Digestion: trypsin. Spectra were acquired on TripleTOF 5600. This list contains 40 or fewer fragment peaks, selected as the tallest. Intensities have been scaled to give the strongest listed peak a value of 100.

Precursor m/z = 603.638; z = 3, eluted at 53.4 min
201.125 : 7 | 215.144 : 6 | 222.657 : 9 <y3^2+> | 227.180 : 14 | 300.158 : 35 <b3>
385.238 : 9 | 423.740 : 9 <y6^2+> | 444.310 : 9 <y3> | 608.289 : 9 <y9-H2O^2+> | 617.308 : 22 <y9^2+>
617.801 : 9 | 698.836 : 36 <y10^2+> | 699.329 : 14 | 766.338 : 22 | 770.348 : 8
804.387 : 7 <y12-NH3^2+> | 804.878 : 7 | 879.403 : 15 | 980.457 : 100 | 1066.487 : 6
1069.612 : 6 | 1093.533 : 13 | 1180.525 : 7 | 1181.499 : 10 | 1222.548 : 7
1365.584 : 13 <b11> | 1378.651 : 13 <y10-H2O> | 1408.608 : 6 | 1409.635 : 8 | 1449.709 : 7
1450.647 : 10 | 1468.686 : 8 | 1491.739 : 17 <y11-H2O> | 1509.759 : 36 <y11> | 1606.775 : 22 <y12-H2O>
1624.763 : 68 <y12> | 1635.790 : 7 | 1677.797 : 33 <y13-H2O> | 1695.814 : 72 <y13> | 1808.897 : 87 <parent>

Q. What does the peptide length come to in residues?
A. It contains 14 residues.

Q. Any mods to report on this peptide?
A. Modifications to report: none.

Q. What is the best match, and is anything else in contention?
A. IADLYEEEMRDLRR
Reliability: firm, 99%